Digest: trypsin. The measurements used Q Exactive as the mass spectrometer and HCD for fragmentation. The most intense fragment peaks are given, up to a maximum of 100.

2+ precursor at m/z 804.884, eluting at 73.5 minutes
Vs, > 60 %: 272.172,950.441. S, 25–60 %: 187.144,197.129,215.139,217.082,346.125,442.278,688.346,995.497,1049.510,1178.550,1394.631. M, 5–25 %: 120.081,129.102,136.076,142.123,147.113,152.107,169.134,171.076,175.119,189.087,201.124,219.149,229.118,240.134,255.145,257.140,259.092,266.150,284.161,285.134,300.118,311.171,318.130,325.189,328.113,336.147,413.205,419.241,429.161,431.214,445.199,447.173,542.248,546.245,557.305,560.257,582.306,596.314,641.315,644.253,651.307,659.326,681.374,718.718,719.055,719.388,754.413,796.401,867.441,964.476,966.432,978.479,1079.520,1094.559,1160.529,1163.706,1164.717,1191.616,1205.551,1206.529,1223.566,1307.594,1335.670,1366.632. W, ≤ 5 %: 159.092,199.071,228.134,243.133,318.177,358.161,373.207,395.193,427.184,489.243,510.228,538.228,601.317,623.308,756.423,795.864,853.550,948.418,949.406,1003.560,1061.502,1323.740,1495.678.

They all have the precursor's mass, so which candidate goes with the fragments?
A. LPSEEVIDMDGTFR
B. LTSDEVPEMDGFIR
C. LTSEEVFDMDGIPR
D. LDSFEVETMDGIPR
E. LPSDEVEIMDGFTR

C

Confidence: 99%
Identified fragments: 120.081 imm(F), 171.076 internal TS-H2O, 175.119 y_1, 187.144 a_2, 189.087 internal TS, 197.129 b_2-H2O, 199.071 internal SE-H2O, 201.124 internal EV-CO, 215.139 b_2, 217.082 internal SE, 229.118 internal EV, 255.145 y_2-NH3, 259.092 internal EE, 272.172 y_2, 284.161 b_3-H2O, 300.118 internal TSE-H2O, 318.130 internal TSE, 328.113 internal SEE-H2O, 346.125 internal SEE, 358.161 internal EEV, 413.205 b_4-H2O, 431.214 b_4, 442.278 y_4, 447.173 internal TSEE, 542.248 b_5-H2O, 557.305 y_5, 560.257 b_5, 641.315 b_6-H2O, 659.326 b_6, 688.346 y_6, 950.441 y_8, 1049.510 y_9, 1178.550 y_10, 1307.594 y_11, 1394.631 y_12, 1495.678 y_13